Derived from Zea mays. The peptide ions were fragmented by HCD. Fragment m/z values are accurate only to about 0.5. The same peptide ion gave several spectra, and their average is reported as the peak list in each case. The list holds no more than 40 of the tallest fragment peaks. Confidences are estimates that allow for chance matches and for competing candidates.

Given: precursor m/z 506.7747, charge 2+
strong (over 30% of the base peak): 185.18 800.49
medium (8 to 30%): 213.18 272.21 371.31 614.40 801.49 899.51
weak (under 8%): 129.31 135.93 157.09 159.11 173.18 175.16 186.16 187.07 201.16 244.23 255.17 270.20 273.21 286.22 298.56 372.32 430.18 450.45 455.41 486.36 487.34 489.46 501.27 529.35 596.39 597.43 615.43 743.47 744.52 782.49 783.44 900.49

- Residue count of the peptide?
  9 amino acid residues.

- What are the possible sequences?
  LVGEQDVPR (confident)

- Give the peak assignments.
  - y_7, 800.49
- a_2, 185.18
- y_7 13C, 801.49
- y_5, 614.40
- y_3, 371.31
- y_2, 272.21
- b_2, 213.18
- y_8, 899.51
- y_4, 486.36
- y_2-NH3, 255.17
- y_6, 743.47
- y_1, 175.16
- b_3, 270.20
- y_8 13C, 900.49
- y_5 13C, 615.43
- y_5-NH3, 597.43
- y_1-H2O, 157.09
- y_5-H2O, 596.39
- y_8 2+, 450.45
- y_6 13C, 744.52
- y_4 13C, 487.34

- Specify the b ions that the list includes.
  b2 and b3.

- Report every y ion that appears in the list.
  y1, y2, y3, y4, y5, y6, y7 and y8.